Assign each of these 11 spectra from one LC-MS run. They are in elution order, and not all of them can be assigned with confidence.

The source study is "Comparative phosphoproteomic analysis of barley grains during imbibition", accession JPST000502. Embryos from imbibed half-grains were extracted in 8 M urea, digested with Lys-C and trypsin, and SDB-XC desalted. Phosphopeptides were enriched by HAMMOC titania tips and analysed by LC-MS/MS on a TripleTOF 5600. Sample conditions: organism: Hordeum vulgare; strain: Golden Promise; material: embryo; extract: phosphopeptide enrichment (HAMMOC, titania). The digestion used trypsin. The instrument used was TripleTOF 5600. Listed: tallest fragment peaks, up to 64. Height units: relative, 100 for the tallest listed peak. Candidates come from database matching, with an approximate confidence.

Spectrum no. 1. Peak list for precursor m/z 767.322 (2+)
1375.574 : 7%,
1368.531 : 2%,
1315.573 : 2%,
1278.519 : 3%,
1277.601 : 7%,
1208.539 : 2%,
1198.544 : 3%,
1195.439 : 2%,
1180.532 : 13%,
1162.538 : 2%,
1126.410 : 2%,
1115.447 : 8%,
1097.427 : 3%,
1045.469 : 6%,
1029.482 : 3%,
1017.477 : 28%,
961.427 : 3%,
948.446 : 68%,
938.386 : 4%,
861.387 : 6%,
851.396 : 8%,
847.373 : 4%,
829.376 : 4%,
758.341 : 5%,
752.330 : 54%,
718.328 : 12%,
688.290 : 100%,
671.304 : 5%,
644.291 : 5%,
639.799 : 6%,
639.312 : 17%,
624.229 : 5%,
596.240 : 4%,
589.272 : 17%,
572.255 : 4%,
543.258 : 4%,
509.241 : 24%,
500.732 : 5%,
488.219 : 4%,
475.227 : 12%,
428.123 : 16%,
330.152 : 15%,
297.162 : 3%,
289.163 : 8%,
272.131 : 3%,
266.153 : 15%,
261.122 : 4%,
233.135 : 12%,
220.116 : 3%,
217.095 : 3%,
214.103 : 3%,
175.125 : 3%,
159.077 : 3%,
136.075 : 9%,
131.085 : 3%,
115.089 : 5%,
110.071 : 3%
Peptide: SAPYS[Phospho]PVYNGEGGR
Confidence in the match: high, 99%
Explained peaks: 136.075 = imm(Y); 159.077 = b2; 261.122 = internal PY; 272.131 = y3-NH3; 289.163 = y3; 428.123 = internal PYS[Phospho]; 475.227 = y5; 488.219 = b5-H3PO4; 509.241 = y10-H3PO4^2; 589.272 = y6; 688.290 = y12^2; 718.328 = p-H3PO4^2; 752.330 = y7; 851.396 = y8; 948.446 = y9; 1017.477 = y10-H3PO4; 1115.447 = y10; 1180.532 = y11-H3PO4; 1277.601 = y12-H3PO4; 1278.519 = y11; 1375.574 = y12

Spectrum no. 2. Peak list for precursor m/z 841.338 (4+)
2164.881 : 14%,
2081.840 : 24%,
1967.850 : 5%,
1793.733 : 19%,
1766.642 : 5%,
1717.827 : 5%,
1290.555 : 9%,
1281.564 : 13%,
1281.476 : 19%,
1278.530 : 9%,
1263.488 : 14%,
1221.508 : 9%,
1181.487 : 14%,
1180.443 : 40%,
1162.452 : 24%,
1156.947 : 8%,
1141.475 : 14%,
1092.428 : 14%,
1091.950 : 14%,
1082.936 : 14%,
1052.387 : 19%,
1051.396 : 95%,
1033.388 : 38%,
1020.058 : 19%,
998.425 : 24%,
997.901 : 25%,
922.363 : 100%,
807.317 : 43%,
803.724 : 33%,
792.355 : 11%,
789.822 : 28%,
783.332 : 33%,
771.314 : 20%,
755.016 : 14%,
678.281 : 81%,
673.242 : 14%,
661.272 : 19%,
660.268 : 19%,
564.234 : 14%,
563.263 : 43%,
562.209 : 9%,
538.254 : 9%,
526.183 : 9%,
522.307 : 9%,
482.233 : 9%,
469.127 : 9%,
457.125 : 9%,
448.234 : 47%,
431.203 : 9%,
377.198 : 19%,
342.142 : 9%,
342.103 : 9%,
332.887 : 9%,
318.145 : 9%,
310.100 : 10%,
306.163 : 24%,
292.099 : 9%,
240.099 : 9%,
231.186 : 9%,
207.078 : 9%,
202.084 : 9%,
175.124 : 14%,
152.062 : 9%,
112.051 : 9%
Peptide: NSIAGHGHDHDHGQDTGGSNSTEEDEDDAAMR
Confidence in the match: high, 99%
Explained peaks: 202.084 = b2; 306.163 = y2; 377.198 = y3; 431.203 = y4-NH3; 448.234 = y4; 563.263 = y5; 660.268 = y6-H2O; 661.272 = y6-NH3; 678.281 = y6; 771.314 = b23^3; 789.822 = b15^2; 807.317 = y7; 922.363 = y8; 997.901 = b20^2; 1033.388 = y9-H2O; 1051.396 = y9; 1082.936 = b22-H2O^2; 1091.950 = b22^2; 1141.475 = b11; 1162.452 = y10-H2O; 1180.443 = y10; 1263.488 = y11-H2O; 1278.530 = b12; 1281.476 = y11; 1793.733 = b18; 2081.840 = b21; 2164.881 = b22-H2O

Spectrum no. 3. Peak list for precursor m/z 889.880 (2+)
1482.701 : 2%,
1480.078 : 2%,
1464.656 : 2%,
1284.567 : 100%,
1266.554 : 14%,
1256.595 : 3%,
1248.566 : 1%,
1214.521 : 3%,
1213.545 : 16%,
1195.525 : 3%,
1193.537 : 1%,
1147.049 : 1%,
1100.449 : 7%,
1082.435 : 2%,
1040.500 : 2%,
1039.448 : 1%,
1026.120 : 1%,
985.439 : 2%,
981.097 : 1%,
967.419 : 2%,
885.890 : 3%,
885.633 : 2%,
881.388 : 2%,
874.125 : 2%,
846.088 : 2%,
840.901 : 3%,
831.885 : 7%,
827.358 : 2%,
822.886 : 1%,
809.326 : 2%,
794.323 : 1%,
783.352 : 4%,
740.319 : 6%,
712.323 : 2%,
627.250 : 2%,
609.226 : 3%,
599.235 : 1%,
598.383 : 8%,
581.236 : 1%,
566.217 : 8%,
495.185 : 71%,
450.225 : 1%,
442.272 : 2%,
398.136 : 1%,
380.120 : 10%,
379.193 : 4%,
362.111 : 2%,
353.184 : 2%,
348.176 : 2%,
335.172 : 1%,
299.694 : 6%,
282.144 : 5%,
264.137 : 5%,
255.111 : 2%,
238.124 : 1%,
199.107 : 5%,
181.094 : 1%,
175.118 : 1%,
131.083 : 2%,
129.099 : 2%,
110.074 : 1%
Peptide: EDASSHISGTDLAPTT[Phospho]P
Confidence in the match: fairly high, 95%
Explained peaks: 110.074 = imm(H); 199.107 = y2-H3PO4; 380.120 = y3-H2O; 398.136 = y3; 495.185 = y4; 566.217 = y5; 609.226 = b6-H2O; 712.323 = a7; 740.319 = b7; 783.352 = b16-H3PO4^2; 794.323 = y7; 827.358 = b8; 840.901 = p-H3PO4^2; 967.419 = b10-H2O; 985.439 = b10; 1039.448 = y10; 1082.435 = b11-H2O; 1100.449 = b11; 1195.525 = b12-H2O; 1213.545 = b12; 1266.554 = b13-H2O; 1284.567 = b13; 1464.656 = b15-H2O

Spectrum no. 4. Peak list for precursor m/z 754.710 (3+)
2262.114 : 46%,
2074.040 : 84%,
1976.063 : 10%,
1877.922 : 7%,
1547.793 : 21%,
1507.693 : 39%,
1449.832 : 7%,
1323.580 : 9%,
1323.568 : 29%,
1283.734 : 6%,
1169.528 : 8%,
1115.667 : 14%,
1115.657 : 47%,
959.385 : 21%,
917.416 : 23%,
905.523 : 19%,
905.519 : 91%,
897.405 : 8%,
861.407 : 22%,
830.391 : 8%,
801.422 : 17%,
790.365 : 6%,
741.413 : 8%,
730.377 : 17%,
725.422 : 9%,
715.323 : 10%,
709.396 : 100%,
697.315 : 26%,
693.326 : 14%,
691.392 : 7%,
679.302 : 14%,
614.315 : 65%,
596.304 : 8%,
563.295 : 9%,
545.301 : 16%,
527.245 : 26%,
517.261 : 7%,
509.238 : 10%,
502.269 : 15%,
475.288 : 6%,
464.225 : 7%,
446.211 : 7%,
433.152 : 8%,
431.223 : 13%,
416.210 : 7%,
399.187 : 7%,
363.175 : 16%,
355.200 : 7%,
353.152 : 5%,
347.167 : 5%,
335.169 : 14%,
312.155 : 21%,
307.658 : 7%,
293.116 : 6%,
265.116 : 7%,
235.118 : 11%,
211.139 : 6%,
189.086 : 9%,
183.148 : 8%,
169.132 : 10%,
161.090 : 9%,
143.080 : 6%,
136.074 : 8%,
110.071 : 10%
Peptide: STPVDSQPS[Phospho]PAPLPVPHQTVK
Confidence in the match: fairly high, 90%
Explained peaks: 110.071 = imm(H); 161.090 = a2; 189.086 = b2; 235.118 = internal PH; 312.155 = internal PVD; 355.200 = y6^2; 363.175 = internal PHQ; 399.187 = internal PVDS; 464.225 = internal PHQT; 475.288 = y4; 527.245 = internal PVDSQ; 563.295 = internal PHQTV; 691.392 = y6-H2O; 697.315 = b7-H2O; 709.396 = y6; 715.323 = b7; 725.422 = y14-H3PO4^2; 905.519 = y8; 1115.657 = y10; 1283.734 = y12; 1449.832 = y14-H3PO4; 1547.793 = y14; 1877.922 = y17; 1976.063 = y19-H3PO4; 2074.040 = y19; 2262.114 = p

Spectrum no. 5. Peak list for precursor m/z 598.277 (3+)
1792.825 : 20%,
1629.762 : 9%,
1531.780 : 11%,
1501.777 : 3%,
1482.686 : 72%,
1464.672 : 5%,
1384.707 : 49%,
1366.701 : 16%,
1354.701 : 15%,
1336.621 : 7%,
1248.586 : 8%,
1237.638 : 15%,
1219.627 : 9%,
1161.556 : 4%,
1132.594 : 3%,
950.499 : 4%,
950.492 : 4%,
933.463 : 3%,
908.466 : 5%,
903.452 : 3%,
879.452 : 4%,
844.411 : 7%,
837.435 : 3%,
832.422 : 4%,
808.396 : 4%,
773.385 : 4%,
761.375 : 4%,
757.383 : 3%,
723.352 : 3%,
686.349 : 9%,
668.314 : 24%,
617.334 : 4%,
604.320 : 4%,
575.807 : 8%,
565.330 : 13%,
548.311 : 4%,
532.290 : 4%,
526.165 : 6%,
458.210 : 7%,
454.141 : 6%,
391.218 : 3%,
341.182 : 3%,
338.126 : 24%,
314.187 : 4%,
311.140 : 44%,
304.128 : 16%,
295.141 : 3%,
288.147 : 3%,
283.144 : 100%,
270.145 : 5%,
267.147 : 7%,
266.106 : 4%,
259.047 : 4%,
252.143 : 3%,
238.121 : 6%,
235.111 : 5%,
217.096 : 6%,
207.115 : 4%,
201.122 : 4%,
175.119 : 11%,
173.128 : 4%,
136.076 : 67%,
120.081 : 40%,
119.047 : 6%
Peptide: YFFSSLAASSS[Phospho]PHRR
Confidence in the match: medium, 65%
Runners-up: YFFSSLAAS[Phospho]SSPHRR, very low, 15%; YFFSSLAASS[Phospho]SPHRR, very low, 15%
Same sequence; the site is what is uncertain.
Explained peaks (top candidate): 120.081 = imm(F); 136.076 = imm(Y); 173.128 = internal SL-CO; 175.119 = y1; 201.122 = internal SL; 283.144 = a2; 311.140 = b2; 458.210 = b3; 532.290 = y10-H3PO4^2; 548.311 = y4-NH3; 565.330 = y4; 575.807 = y11-H3PO4^2; 668.314 = y12^2; 879.452 = y8-H3PO4; 950.492 = y9-H3PO4; 1161.556 = y10; 1237.638 = y12-H3PO4; 1248.586 = y11; 1384.707 = y13-H3PO4; 1464.672 = y13-H2O; 1482.686 = y13; 1531.780 = y14-H3PO4; 1629.762 = y14; 1792.825 = p

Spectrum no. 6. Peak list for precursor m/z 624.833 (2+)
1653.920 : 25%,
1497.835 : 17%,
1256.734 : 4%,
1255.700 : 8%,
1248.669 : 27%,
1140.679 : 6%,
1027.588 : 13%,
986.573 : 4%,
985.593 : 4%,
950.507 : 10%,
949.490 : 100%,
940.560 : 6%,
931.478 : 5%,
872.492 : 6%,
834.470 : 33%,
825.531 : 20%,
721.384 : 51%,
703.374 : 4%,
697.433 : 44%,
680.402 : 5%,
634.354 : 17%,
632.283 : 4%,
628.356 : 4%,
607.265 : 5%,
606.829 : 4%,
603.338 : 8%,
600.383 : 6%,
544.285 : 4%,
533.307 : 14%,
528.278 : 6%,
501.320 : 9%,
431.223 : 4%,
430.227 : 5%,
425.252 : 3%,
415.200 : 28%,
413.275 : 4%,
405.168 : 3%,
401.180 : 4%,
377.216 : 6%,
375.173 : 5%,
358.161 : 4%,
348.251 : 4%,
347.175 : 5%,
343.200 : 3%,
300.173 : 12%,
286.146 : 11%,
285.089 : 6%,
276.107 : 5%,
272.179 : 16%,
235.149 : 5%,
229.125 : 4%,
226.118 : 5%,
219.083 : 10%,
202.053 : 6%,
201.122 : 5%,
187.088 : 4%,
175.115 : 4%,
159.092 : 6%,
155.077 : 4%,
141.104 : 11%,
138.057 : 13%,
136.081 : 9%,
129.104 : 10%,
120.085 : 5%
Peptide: LWDLSTGVTTR
Confidence in the match: high, 99%
Explained peaks: 159.092 = imm(W); 175.115 = y1; 201.122 = internal LS; 272.179 = a2; 300.173 = b2; 377.216 = y3; 415.200 = b3; 528.278 = b4; 533.307 = y5; 634.354 = y6; 703.374 = y7-H2O; 721.384 = y7; 834.470 = y8; 931.478 = y9-H2O; 949.490 = y9; 1248.669 = p

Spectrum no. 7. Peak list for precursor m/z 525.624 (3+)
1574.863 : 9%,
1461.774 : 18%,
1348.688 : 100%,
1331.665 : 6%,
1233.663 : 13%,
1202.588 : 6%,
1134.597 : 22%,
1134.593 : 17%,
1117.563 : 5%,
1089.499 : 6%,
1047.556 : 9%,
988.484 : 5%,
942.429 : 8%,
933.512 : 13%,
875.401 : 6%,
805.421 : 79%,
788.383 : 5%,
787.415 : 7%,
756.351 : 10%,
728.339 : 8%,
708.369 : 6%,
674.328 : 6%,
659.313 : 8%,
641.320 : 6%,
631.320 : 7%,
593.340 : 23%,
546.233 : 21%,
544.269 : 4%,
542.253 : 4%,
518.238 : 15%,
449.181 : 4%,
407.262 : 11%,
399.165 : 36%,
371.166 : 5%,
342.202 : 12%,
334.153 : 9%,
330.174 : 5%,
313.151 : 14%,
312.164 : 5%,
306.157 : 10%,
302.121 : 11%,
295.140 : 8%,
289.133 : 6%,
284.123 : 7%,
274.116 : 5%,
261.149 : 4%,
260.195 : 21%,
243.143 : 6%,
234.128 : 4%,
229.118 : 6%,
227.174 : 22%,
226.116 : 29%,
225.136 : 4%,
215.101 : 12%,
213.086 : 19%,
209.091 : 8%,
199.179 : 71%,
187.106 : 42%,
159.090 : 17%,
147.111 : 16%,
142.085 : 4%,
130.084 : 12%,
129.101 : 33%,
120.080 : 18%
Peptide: LIDVSNKPDWFLK
Confidence in the match: high, 99%
Explained peaks: 120.080 = imm(F); 129.101 = y1-H2O; 130.084 = y1-NH3; 147.111 = y1; 159.090 = imm(W); 187.106 = internal VS; 199.179 = a2; 213.086 = internal PD; 215.101 = internal DV; 227.174 = b2; 229.118 = internal ID; 243.143 = internal NK; 260.195 = y2; 306.157 = internal WF-CO; 312.164 = internal SNK-H2O; 330.174 = internal SNK; 334.153 = internal WF; 342.202 = b3; 399.165 = internal PDW; 407.262 = y3; 449.181 = internal DWF; 546.233 = internal PDWF; 593.340 = y4; 659.313 = internal PDWFL; 708.369 = y5; 787.415 = y6-H2O; 788.383 = y6-NH3; 805.421 = y6; 933.512 = y7; 1047.556 = y8; 1117.563 = y9-NH3; 1134.593 = y9; 1233.663 = y10; 1331.665 = y11-NH3; 1348.688 = y11; 1461.774 = y12

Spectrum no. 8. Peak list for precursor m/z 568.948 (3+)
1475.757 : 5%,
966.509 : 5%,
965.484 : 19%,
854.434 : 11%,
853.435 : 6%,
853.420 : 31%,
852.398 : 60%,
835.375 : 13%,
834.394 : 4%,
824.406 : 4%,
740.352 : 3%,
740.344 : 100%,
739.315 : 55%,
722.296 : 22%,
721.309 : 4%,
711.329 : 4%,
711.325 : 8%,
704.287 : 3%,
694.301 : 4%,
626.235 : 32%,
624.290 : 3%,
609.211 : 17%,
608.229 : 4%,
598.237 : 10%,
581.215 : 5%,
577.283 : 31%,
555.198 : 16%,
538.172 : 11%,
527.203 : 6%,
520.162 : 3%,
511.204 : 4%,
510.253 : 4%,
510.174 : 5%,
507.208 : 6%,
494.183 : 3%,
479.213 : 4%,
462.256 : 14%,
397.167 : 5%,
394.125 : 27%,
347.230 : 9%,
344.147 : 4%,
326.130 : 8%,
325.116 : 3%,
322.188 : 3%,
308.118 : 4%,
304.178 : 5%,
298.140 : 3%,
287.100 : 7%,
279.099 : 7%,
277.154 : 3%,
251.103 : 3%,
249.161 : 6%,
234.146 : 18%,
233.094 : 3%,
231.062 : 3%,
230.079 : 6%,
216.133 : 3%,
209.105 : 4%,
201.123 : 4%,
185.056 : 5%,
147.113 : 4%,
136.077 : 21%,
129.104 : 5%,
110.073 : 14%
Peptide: DNGMHALIIYDDLSK
Confidence in the match: high, 99%
Explained peaks: 110.073 = imm(H); 129.104 = y1-H2O; 136.077 = imm(Y); 147.113 = y1; 201.123 = internal LS; 209.105 = internal HA; 216.133 = y2-H2O; 230.079 = b2; 231.062 = internal DD; 234.146 = y2; 249.161 = internal IY-CO; 251.103 = internal YD-CO; 277.154 = internal IY; 279.099 = internal YD; 287.100 = b3; 322.188 = internal HAL; 326.130 = internal GMH; 344.147 = internal DDL; 347.230 = y3; 394.125 = internal YDD; 397.167 = internal GMHA; 462.256 = y4; 507.208 = internal IYDD; 527.203 = a5; 538.172 = b5-NH3; 555.198 = b5; 577.283 = y5; 598.237 = a6; 608.229 = b6-H2O; 609.211 = b6-NH3; 626.235 = b6; 711.325 = a7; 721.309 = b7-H2O; 722.296 = b7-NH3; 739.315 = b7; 740.344 = y6; 824.406 = a8; 834.394 = b8-H2O; 835.375 = b8-NH3; 852.398 = b8; 853.435 = y7; 965.484 = b9; 966.509 = y8; 1475.757 = y13

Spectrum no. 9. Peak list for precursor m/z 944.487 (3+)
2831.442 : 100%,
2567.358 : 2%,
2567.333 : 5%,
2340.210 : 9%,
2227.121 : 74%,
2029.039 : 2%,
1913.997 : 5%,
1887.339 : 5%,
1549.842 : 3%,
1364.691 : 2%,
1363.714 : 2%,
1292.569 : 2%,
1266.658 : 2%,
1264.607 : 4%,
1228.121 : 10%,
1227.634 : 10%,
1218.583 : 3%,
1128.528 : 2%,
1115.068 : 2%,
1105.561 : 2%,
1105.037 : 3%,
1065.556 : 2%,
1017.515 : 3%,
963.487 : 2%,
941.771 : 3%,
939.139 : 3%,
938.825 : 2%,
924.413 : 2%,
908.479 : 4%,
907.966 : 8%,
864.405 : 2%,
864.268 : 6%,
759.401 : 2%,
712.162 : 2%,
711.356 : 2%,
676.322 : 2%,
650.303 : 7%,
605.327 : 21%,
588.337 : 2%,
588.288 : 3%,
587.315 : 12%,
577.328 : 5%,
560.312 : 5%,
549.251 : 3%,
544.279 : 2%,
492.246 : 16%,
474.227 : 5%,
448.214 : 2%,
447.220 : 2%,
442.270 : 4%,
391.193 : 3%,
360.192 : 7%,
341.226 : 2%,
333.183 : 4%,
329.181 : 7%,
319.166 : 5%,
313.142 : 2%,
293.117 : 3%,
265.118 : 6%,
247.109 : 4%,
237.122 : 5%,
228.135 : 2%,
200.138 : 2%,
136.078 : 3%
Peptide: YTINLPTDVGQIRPGQDVTITTEDGK
Confidence in the match: fairly high, 90%
Explained peaks: 136.078 = imm(Y); 200.138 = internal IN-CO; 228.135 = internal IN; 237.122 = a2; 247.109 = b2-H2O; 265.118 = b2; 319.166 = y3; 329.181 = internal TIN; 360.192 = b3-H2O; 442.270 = internal TINL; 474.227 = b4-H2O; 492.246 = b4; 549.251 = y5; 587.315 = b5-H2O; 605.327 = b5; 650.303 = y6; 907.966 = y17^2; 938.825 = p-NH3^3; 963.487 = y9; 1017.515 = b9; 1065.556 = y20^2; 1105.561 = y21-NH3^2; 1227.634 = y23^2; 1913.997 = y18; 2029.039 = y19; 2227.121 = y21; 2340.210 = y22; 2567.333 = y24; 2831.442 = p

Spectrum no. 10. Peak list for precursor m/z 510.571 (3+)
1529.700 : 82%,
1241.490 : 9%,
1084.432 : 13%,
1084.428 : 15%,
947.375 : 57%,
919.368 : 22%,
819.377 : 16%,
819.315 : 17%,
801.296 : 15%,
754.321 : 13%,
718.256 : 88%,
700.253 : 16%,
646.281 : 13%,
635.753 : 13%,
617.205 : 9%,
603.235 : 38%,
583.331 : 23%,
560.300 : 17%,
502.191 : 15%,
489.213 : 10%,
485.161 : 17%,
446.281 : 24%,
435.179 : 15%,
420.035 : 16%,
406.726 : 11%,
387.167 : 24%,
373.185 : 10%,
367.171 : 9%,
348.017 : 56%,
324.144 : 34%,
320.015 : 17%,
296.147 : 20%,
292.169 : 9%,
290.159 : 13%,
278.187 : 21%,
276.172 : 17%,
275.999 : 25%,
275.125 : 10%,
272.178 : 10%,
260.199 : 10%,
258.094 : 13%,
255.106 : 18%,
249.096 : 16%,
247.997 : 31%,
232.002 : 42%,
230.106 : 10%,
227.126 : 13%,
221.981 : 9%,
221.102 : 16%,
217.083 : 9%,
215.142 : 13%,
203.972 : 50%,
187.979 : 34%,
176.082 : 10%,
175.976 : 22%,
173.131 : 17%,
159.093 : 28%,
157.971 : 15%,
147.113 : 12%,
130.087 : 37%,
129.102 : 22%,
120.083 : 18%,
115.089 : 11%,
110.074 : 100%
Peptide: TDRDDDTQHWIK
Confidence in the match: high, 99%
Explained peaks: 110.074 = imm(H); 129.102 = y1-H2O; 130.087 = y1-NH3; 147.113 = y1; 159.093 = imm(W); 217.083 = b2; 260.199 = y2; 292.169 = y4^2; 373.185 = b3; 406.726 = y6^2; 446.281 = y3; 502.191 = internal DRDD; 583.331 = y4; 603.235 = b5; 635.753 = b10^2; 700.253 = b6-H2O; 718.256 = b6; 801.296 = b7-H2O; 819.315 = b7; 947.375 = b8; 1084.428 = b9; 1529.700 = p

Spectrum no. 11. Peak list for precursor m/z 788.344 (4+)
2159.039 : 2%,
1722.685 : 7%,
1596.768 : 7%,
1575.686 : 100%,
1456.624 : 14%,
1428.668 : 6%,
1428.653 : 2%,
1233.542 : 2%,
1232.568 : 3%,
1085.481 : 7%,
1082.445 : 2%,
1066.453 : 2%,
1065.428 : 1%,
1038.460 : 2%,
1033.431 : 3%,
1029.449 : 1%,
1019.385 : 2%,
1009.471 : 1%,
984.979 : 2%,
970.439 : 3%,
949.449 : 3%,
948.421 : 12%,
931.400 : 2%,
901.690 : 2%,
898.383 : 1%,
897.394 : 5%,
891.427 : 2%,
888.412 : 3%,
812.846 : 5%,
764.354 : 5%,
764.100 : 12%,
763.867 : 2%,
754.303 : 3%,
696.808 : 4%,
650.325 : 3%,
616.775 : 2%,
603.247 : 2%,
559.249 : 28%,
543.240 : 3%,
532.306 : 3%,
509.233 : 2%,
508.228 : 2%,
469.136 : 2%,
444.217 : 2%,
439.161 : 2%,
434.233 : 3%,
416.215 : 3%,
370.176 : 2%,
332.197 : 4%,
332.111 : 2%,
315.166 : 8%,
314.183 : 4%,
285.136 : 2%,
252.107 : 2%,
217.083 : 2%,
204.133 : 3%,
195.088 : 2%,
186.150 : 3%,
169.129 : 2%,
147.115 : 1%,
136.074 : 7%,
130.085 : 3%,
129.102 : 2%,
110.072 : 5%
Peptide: RSAEDM[Oxidation]PPRDSES[Phospho]PAPVFHGEDDTVQGK
Confidence in the match: medium, 75%
Runners-up: RSAEDM[Oxidation]PPRDS[Phospho]ESPAPVFHGEDDTVQGK, very low, 15%
Same sequence; the site is what is uncertain.
Explained peaks (top candidate): 110.072 = imm(H); 129.102 = y1-H2O; 130.085 = y1-NH3; 147.115 = y1; 204.133 = y2; 314.183 = y3-H2O; 315.166 = y3-NH3; 332.197 = y3; 444.217 = b4; 532.306 = y5; 543.240 = y10^2; 559.249 = b5; 616.775 = y11^2; 812.846 = b15-H3PO4^2; 931.400 = y9-NH3; 948.421 = y9; 1033.431 = b18^2; 1038.460 = b9-H2O; 1085.481 = y10; 1232.568 = y11; 1428.668 = y13; 1456.624 = b13-H3PO4; 1596.768 = y15; 1722.685 = b15